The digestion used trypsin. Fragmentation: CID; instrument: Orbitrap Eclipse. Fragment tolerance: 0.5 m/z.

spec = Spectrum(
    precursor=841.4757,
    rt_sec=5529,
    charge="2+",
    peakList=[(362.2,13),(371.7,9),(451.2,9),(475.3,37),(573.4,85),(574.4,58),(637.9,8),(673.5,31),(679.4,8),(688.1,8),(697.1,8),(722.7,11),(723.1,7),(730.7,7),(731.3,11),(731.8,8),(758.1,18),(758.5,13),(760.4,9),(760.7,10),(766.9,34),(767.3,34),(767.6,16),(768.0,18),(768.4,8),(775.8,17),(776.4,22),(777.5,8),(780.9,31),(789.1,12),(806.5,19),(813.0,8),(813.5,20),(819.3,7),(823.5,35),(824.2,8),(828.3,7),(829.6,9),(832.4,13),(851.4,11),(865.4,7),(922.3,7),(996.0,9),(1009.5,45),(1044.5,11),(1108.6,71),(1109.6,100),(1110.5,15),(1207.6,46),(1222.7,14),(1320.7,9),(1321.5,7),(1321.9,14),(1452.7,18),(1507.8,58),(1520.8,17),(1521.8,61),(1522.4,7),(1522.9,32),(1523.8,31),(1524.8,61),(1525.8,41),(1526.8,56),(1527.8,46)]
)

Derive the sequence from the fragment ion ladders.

The precursor appears at m/z 841.4757 with charge 2+; its neutral mass is 1680.937 Da.

y-ion ladder, read starting at the C-terminus, from H2O plus a proton (19.018):
y 573.4: +554.4 = a stretch that the mass alone does not identify
y 851.4: +278.0 = a gap that could be D + Y, or F + M, or M + M(+15.99)
y 1009.5: +158.1 = a gap that could be A + S, or G + T
y 1108.6: +99.1 = V
y 1207.6: +99.0 = V
y 1320.7: +113.1 = L/I
From the last y ion up to MH+: 361.2 = G with the terminal +304.21

In the b series, reading runs from the N-terminus and begins at a proton (1.007):
b1 362.2: +361.2 = G with the terminal +304.21
b2 475.3: +113.1 = L/I
b4 673.5: +198.2 = a gap that could be P + T, or V + V
b5 760.7: +87.2 = S
b 1109.6: +348.9 = a gap that could be W + Y
b 1222.7: +113.1 = L/I
b 1321.9: +99.2 = V
b 1507.8: +185.9 = a gap that could be W, or A + D, or E + G, or S + V
From the end of the b ladder to the whole peptide (MH+, less water): 156.1 = R

Given the precursor mass, the b ion at 760.7 and the y ion at 851.4 break bonds that are 70.9 apart: A

That gives [+304.2071]-GLVVSA[gap 278.0]LV[gap 185.9]R; these steps do not settle the rest. Mass does not tell L from I, so L stands for either.

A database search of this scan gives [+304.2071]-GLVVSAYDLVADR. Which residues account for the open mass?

278.0 Da is YD, whose residues add up to 278.090.
185.9 Da is AD, whose residues add up to 186.064.
Calculated mass 1680.937 Da; observed 1680.937 Da.

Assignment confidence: 0.99
Annotation: b1 362.2; b2 475.3; y5 573.4; b4 673.5; b5 760.7; b6-H2O 813.5; p-H2O^2 832.4; y7 851.4; y9 1009.5; y10 1108.6; b8 1109.6; b8+i 1110.5; y11 1207.6; b9 1222.7; y12 1320.7; y12+i 1321.5; b10 1321.9; b12 1507.8